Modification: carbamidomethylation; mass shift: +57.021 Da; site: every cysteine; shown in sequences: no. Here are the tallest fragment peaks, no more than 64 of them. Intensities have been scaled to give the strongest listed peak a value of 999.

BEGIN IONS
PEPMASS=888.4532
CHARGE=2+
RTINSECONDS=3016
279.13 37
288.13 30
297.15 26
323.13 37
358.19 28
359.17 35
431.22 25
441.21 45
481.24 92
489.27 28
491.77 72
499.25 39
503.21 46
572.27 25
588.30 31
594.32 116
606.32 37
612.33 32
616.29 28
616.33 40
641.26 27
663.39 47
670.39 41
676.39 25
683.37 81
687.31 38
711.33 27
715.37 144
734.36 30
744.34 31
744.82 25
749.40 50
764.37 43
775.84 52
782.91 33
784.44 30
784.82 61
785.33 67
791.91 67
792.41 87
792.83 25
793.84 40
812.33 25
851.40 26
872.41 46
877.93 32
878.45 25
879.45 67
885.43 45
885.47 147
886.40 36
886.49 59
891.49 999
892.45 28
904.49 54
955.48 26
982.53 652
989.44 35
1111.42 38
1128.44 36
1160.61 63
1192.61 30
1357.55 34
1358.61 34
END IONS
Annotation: 676.39 y6; 904.49 y8; 1160.61 y10; 749.40 y13(2+); 503.21 b4; 616.29 b5; 744.34 b6; 872.41 b7; 886.49 y8-H2O; 588.30 a5; 879.45 precursor-H2O(2+)
Leading candidate: MFSHLQQDISDTLLK
Certainty: highly likely
Formula: C78H126N20O25S
Theoretical neutral mass: 1774.8924 Da
Precursor error: -0.3 ppm
Cleavages seen: 6 of 14
Measured neutral mass: 1774.892 Da
Order not fixed by the main ion series: M1-F2, S3-H4, D8-I9, S10-K15

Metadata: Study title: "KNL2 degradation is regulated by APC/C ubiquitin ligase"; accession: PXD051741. The origin of the sample is Arabidopsis thaliana. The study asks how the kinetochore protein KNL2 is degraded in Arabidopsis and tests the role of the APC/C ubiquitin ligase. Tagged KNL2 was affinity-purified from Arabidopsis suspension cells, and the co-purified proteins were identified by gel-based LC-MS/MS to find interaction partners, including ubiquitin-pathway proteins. Sample details: extract: IgG bead affinity purification, in-gel tryptic digest. The digest was prepared with trypsin. What were the spectra measured on? maXis.